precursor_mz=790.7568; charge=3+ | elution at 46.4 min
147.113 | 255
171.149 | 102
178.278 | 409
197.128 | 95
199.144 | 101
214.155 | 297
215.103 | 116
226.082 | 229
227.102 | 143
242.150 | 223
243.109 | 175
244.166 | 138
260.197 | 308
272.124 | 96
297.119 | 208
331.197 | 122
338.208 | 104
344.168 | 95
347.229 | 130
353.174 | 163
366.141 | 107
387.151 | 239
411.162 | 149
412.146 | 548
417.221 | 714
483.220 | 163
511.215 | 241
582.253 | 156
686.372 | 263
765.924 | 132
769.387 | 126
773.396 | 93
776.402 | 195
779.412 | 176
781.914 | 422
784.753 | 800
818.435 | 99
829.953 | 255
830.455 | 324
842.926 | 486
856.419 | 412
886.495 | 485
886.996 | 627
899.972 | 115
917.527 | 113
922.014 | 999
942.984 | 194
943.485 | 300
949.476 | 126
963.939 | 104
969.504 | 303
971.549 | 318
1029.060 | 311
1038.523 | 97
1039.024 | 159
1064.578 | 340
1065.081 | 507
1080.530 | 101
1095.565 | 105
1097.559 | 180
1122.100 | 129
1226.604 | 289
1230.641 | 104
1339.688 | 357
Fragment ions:
922.014: y17++
784.753: precursor-H2O+++
886.996: y16++ M+1
412.146: b4-NH3+
1065.081: y20++ M+1
886.495: y16++
1064.578: y20++
830.455: y15++ M+1
971.549: y18++
1029.060: y19++
260.197: y2+
214.155: internal LQ-CO
686.372: y19+++
829.953: y15++
147.113: y1+
511.215: b5-NH3+
226.082: b2-NH3+
242.150: internal LQ
297.119: b3-NH3+
243.109: b2+
582.253: b6-NH3+
411.162: b4-H2O+
765.924: y14++
347.229: y3+
949.476: y9+
215.103: internal DV
171.149: internal VV-CO
199.144: internal VV
818.435: y8+
Interpretation: QNADVALQNLRVVMNSAQASIK, near certain, 99%
Elemental formula: C99H172N32O33S
Calculated monoisotopic mass: 2369.2485 Da
Precursor error: +0.0 ppm
Matched intensity: 55%
Cleavages seen: 12 of 21
Protein match: Endosome-associated-trafficking regulator 1 (ENTR1, Q96C92)
Species: Homo sapiens
Neutral mass: 2369.249 Da
Order not shown by the fragments: Q1-N2, N9-V13, N15-A19

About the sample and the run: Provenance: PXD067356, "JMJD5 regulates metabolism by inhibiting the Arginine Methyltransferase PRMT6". The study's record names Homo sapiens and Mus musculus. The study asks how the dioxygenase JMJD5 acts on its targets and identifies arginine hydroxylation of ISY1, which then inhibits PRMT6. These runs analyse ISY1 in the presence of wild-type or catalytically dead JMJD5, in triplicate, presumably to detect the JMJD5-dependent hydroxylation. Recorded for this sample: genotype: JMJD5 wild type. Protease for the digest: trypsin. The peptide ions were fragmented by HCD; the mass spectrometer was Orbitrap Fusion Lumos.